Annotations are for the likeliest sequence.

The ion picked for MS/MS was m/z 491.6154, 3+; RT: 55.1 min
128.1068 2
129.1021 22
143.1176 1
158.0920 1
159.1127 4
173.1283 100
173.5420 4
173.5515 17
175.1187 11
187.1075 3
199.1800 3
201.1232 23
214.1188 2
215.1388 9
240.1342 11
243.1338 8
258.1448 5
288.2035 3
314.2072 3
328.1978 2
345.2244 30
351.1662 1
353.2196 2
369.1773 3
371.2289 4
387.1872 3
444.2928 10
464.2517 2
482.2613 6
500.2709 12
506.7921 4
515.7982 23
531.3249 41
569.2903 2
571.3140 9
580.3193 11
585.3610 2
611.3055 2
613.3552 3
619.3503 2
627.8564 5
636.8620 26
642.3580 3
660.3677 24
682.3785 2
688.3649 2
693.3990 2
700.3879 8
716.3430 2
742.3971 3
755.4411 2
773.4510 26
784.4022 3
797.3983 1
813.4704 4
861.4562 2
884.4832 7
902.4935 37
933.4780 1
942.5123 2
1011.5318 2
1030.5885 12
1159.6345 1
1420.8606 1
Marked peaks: 175.1187 is y1, 288.2035 is y2, 345.2244 is y3, 444.2928 is y4, 531.3249 is y5, 660.3677 is y6, 773.4510 is y7, 902.4935 is y8, 1030.5885 is y9, 515.7982 is y9++, 1159.6345 is y10, 580.3193 is y10++, 636.8620 is y11++, 693.3990 is y12++, 201.1232 is b2, 314.2072 is b3, 700.3879 is b6, 813.4704 is b7, 942.5123 is b8, 158.0920 is y1-NH3, 328.1978 is y3-NH3, 642.3580 is y6-H2O, 755.4411 is y7-H2O, 884.4832 is y8-H2O, 506.7921 is y9-H2O++, 571.3140 is y10-H2O++, 627.8564 is y11-H2O++, 682.3785 is b6-H2O, 1011.5318 is b9-H2O, 173.1283 is a2, 159.1127 is internal SV-CO, 187.1075 is internal SV, 215.1388 is internal LE-CO, 240.1342 is internal EK-H2O, 243.1338 is internal LE, 258.1448 is internal EK, 353.2196 is internal LEK-H2O, 369.1773 is internal EKE-H2O, 371.2289 is internal LEK, 387.1872 is internal EKE, 500.2709 is internal LEKE
Peptide: SLLEKELESVGIR
Confidence: 0.99
Other contenders: none
Precursor error: -0.2 ppm; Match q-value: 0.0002; Source protein: Developmentally-regulated GTP-binding protein 2 (Drg2, Q9QXB9); Precursor neutral mass: 1471.824 Da; Order taken from the database: none

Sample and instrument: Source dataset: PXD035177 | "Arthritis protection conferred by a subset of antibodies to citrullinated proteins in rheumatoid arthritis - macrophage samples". This sample is of Mus musculus origin. Experimental condition: material: macrophage protein extract; treatment: LPS stimulation overnight; dose: 500 ng/ml LPS; extract: immunoprecipitation with biotinylated monoclonal antibody. Peptides were generated by digestion with trypsin. Fragment spectra were generated by HCD and measured on Orbitrap Fusion Lumos.